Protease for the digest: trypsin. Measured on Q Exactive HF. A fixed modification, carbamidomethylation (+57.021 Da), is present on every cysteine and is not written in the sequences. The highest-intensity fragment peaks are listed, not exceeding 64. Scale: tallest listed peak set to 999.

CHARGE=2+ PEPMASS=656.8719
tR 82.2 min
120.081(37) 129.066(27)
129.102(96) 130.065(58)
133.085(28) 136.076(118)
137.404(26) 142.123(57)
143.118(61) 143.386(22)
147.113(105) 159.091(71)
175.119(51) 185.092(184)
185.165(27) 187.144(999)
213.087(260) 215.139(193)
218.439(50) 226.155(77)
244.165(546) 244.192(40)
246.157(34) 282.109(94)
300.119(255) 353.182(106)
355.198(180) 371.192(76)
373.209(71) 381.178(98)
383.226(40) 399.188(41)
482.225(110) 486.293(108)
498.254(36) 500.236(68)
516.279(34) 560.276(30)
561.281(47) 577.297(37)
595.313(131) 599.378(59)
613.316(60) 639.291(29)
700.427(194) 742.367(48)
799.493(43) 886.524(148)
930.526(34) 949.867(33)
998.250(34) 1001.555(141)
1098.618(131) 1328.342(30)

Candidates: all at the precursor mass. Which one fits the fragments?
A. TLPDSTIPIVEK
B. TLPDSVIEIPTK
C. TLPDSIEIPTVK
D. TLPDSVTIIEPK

Answer: D
b and y ion matches: 6 for A, 8 for B, 6 for C and 12 for D.

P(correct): 99%
Ions assigned:
129.102	y1-H2O
147.113	y1
185.092	PD-CO internal
187.144	a2
213.087	PD internal
215.139	b2
226.155	y2-H2O
244.165	y2
282.109	PDS-H2O internal
300.119	PDS internal
355.198	y3-H2O
373.209	y3
399.188	PDSV internal
486.293	y4
500.236	PDSVT internal
595.313	b6-H2O
599.378	y5
613.316	b6
700.427	y6
799.493	y7
886.524	y8
1001.555	y9
1098.618	y10